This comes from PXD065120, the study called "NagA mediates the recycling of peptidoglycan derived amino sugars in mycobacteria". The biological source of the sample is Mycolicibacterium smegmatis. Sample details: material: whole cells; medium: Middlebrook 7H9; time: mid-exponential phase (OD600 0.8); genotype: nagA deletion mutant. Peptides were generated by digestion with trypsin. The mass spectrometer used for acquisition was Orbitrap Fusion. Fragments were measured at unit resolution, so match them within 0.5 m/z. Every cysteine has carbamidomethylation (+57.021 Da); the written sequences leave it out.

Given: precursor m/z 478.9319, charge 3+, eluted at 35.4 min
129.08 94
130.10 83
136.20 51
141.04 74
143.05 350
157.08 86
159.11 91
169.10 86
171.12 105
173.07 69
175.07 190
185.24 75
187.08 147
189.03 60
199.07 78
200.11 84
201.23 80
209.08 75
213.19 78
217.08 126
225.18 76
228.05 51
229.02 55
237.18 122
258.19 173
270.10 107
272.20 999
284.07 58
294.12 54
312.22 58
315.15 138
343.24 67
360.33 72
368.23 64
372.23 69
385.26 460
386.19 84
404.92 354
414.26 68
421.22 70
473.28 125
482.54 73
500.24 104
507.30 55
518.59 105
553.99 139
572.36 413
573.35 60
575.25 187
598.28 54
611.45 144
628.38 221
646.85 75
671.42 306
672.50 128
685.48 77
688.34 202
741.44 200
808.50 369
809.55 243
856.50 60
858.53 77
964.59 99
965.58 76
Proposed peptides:
1) AAADAAGVHVVINAR 0.99
Molecular formula: C61H103N21O19; Calculated monoisotopic mass: 1433.7739 Da; Error: -0.0 ppm; Share of listed intensity explained: 40%; Backbone bonds with an ion: 11 of 14; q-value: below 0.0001; Source protein: Transferase (MSMEG_0422, A0QPJ7); Position in protein: 142-156; Organism: Mycolicibacterium smegmatis; Precursor neutral mass: 1433.774 Da; Residues the ladder does not order: G7-V8, N13-A14
Explained peaks:
129.08 94 n/a
130.10 83 n/a
136.20 51 n/a
141.04 74 n/a
143.05 350 b_2
157.08 86 y_1-H2O
159.11 91 n/a
169.10 86 n/a
171.12 105 n/a
173.07 69 n/a
175.07 190 y_1
185.24 75 n/a
187.08 147 n/a
189.03 60 n/a
199.07 78 n/a
200.11 84 n/a
201.23 80 n/a
209.08 75 n/a
213.19 78 n/a
217.08 126 n/a
225.18 76 n/a
228.05 51 n/a
229.02 55 n/a
237.18 122 y_4^2
258.19 173 n/a
270.10 107 n/a
272.20 999 n/a
284.07 58 n/a
294.12 54 n/a
312.22 58 n/a
315.15 138 n/a
343.24 67 y_3-NH3
360.33 72 y_3
368.23 64 n/a
372.23 69 a_5
385.26 460 n/a
386.19 84 n/a
404.92 354 y_7^2
414.26 68 n/a
421.22 70 n/a
473.28 125 y_4
482.54 73 n/a
500.24 104 n/a
507.30 55 n/a
518.59 105 y_10^2
553.99 139 y_11^2
572.36 413 y_5
573.35 60 y_5 M+1
575.25 187 n/a
598.28 54 n/a
611.45 144 y_12^2
628.38 221 n/a
646.85 75 y_13^2
671.42 306 y_6
672.50 128 y_6 M+1
685.48 77 n/a
688.34 202 n/a
741.44 200 n/a
808.50 369 y_7
809.55 243 y_7 M+1
856.50 60 n/a
858.53 77 n/a
964.59 99 y_9
965.58 76 y_9 M+1